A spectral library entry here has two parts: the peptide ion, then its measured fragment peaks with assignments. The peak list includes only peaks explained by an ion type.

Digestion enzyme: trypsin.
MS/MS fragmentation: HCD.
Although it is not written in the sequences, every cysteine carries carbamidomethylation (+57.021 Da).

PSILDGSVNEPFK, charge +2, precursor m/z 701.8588
[120.081, 67] immonium F
[129.102, 68] y1-H2O
[130.087, 35] y1-NH3
[147.113, 87] y1
[167.081, 39] b2-H2O
[185.092, 100] b2
[280.166, 59] b3-H2O
[298.176, 51] b3
[391.235, 36] y3
[877.438, 53] y8
[992.465, 79] y9
[1105.540, 73] y10
Assignment confidence: 90%

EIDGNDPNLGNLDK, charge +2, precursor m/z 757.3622
[102.055, 10] a1
[129.102, 22] y1-H2O
[147.113, 15] y1
[215.139, 87] a2
[225.124, 22] b2-H2O
[243.134, 16] b2
[262.140, 20] y2
[287.099, 12] int. DGN
[340.149, 15] b3-H2O
[375.224, 13] y3
[546.284, 32] y5
[659.371, 17] y6
[773.413, 11] y7
[853.439, 11] y8-NH3
[870.465, 100] y8
[985.484, 24] y9
[1156.564, 14] y11
[1271.583, 30] y12
Assignment confidence: 99%

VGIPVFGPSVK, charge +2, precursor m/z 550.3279
[120.081, 80] immonium F
[129.102, 29] a2
[130.086, 16] y1-NH3
[143.118, 41] int. GI-CO
[147.113, 26] y1
[157.097, 12] b2
[169.133, 43] int. PV-CO
[171.113, 23] int. GI
[197.128, 33] int. PV
[415.740, 50] y8²⁺
[487.286, 22] y5
[634.354, 70] y6
[733.426, 21] y7
[830.478, 100] y8
Assignment confidence: 99%